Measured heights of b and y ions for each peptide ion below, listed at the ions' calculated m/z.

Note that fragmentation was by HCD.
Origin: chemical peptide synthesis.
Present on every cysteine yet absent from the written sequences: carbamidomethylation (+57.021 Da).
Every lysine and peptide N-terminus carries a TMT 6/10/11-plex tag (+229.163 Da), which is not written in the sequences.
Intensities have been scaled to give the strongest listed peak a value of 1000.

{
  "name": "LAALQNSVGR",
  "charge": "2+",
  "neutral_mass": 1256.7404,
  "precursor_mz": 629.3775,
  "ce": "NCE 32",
  "msms": {"175.119": [270, "y1"],"232.140": [90, "y2"],"331.209": [50, "y3"],"343.254": [680, "b1"],"414.291": [290, "b2"],"418.241": [70, "y4"],"485.328": [370, "b3"],"532.284": [70, "y5"],"598.413": [350, "b4"],"660.342": [150, "y6"],"726.471": [280, "b5"],"773.426": [230, "y7"],"840.514": [110, "b6"],"844.464": [430, "y8"],"915.501": [1000, "y9"],"927.546": [220, "b7"],"1026.615": [100, "b8"],"1083.636": [220, "b9"]}
}

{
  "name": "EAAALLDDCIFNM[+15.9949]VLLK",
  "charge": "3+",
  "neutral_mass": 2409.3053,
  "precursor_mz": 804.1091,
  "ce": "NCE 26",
  "msms": {"376.276": [950, "y1"],"424.777": [40, "y5^2"],"430.250": [30, "b2"],"481.799": [60, "y6^2"],"489.360": [780, "y2"],"501.287": [70, "b3"],"555.333": [80, "y7^2"],"572.324": [180, "b4"],"602.444": [1000, "y3"],"685.408": [340, "b5"],"701.512": [500, "y4"],"798.492": [300, "b6"],"848.548": [140, "y5"],"913.519": [90, "b7"],"962.591": [210, "y6"],"1028.546": [120, "b8"],"1109.659": [120, "y7"],"1188.577": [140, "b9"],"1301.661": [160, "b10"],"1448.729": [70, "b11"]}
}

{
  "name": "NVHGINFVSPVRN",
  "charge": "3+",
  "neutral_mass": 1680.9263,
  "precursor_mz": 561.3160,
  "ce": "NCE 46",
  "msms": {"133.061": [20, "y1"],"243.145": [20, "y4^2"],"289.162": [40, "y2"],"290.674": [700, "b3^2"],"319.185": [730, "b4^2"],"344.213": [550, "b1"],"375.727": [80, "b5^2"],"388.230": [20, "y3"],"432.748": [190, "b6^2"],"443.282": [1000, "b2"],"485.283": [110, "y4"],"506.282": [20, "b7^2"],"572.315": [210, "y5"],"580.340": [150, "b3"],"637.362": [200, "b4"],"671.383": [110, "y6"],"750.446": [20, "b5"],"818.452": [100, "y7"],"864.489": [20, "b6"],"932.495": [60, "y8"]}
}

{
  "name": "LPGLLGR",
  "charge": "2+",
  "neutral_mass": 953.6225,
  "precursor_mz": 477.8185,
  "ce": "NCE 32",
  "msms": {"175.119": [190, "y1"],"232.140": [20, "y2"],"306.695": [30, "y6^2"],"343.254": [600, "b1"],"345.224": [20, "y3"],"497.328": [80, "b3"],"515.330": [30, "y5"],"610.413": [320, "b4"],"612.383": [1000, "y6"],"723.497": [170, "b5"],"780.518": [110, "b6"]}
}

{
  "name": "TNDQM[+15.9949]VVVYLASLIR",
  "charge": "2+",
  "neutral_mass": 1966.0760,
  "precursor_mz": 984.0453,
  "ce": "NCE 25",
  "msms": {"175.119": [250, "y1"],"331.218": [150, "b1"],"445.261": [70, "b2"],"488.319": [60, "y4"],"559.356": [60, "y5"],"560.288": [1000, "b3"],"688.346": [110, "b4"],"835.504": [100, "y7"],"1033.641": [80, "y9"],"1132.587": [80, "b8"],"1295.650": [50, "b9"],"1407.803": [390, "y12"],"1479.771": [40, "b11"],"1636.873": [50, "y14"],"1792.972": [50, "b14"]}
}

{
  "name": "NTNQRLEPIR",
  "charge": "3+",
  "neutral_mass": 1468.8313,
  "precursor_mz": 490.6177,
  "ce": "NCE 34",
  "msms": {"175.119": [909, "y1"],"344.213": [91, "b1"],"385.256": [545, "y3"],"422.235": [318, "b5^2"],"445.261": [136, "b2"],"456.275": [45, "y7^2"],"478.777": [91, "b6^2"],"514.298": [182, "y4"],"543.299": [1000, "b7^2"],"559.304": [136, "b3"],"563.820": [45, "y9^2"],"591.825": [318, "b8^2"],"627.382": [227, "y5"],"648.367": [409, "b9^2"]}
}

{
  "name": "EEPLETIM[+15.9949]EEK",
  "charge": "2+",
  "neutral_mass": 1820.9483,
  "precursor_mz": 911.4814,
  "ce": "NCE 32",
  "msms": {"359.213": [380, "b1"],"376.276": [330, "y1"],"488.255": [1000, "b2"],"505.318": [240, "y2"],"585.308": [70, "b3"],"634.361": [150, "y3"],"667.857": [30, "y9^2"],"698.392": [160, "b4"],"781.396": [80, "y4"],"827.435": [310, "b5"],"894.480": [40, "y5"],"928.482": [190, "b6"],"995.528": [90, "y6"],"1041.567": [160, "b7"],"1124.571": [100, "y7"],"1188.602": [30, "b8"],"1237.655": [20, "y8"],"1317.645": [40, "b9"],"1334.708": [180, "y9"],"1446.687": [50, "b10"],"1463.750": [40, "y10"]}
}

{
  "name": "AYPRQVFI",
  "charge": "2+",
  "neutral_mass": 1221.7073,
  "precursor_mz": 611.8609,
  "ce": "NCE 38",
  "msms": {"132.102": [120, "y1"],"279.170": [320, "y2"],"301.207": [800, "b1"],"359.216": [650, "b4^2"],"423.245": [330, "b5^2"],"464.271": [1000, "b2"],"472.779": [250, "b6^2"],"546.314": [270, "b7^2"],"561.323": [70, "b3"],"717.424": [90, "b4"],"759.451": [390, "y6"],"845.483": [70, "b5"],"922.515": [200, "y7"]}
}

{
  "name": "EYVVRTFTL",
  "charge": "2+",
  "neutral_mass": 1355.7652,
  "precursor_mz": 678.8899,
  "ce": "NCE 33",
  "msms": {"132.102": [80, "y1"],"233.150": [650, "y2"],"359.213": [1000, "b1"],"380.218": [50, "y3"],"438.761": [700, "b5^2"],"481.266": [210, "y4"],"489.285": [240, "b6^2"],"522.276": [360, "b2"],"562.819": [290, "b7^2"],"613.343": [640, "b8^2"],"621.345": [750, "b3"],"637.367": [130, "y5"],"720.413": [450, "b4"],"736.435": [180, "y6"],"835.504": [210, "y7"],"876.514": [20, "b5"],"998.567": [450, "y8"]}
}

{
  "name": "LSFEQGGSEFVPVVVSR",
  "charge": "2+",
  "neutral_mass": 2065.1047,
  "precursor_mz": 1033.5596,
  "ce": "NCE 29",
  "msms": {"175.119": [190, "y1"],"262.151": [140, "y2"],"343.254": [590, "b1"],"361.219": [150, "y3"],"430.286": [340, "b2"],"460.288": [130, "y4"],"559.356": [70, "y5"],"577.355": [240, "b3"],"656.409": [920, "y6"],"706.397": [590, "b4"],"755.477": [130, "y7"],"834.456": [380, "b5"],"891.477": [130, "b6"],"902.546": [260, "y8"],"948.499": [120, "b7"],"1031.588": [90, "y9"],"1035.531": [100, "b8"],"1118.620": [110, "y10"],"1164.573": [340, "b9"],"1175.642": [180, "y11"],"1232.663": [570, "y12"],"1311.642": [480, "b10"],"1360.722": [510, "y13"],"1410.710": [1000, "b11"],"1489.765": [310, "y14"],"1606.831": [130, "b13"],"1636.833": [240, "y15"],"1705.900": [140, "b14"],"1723.865": [630, "y16"],"1804.968": [70, "b15"],"1892.000": [110, "b16"]}
}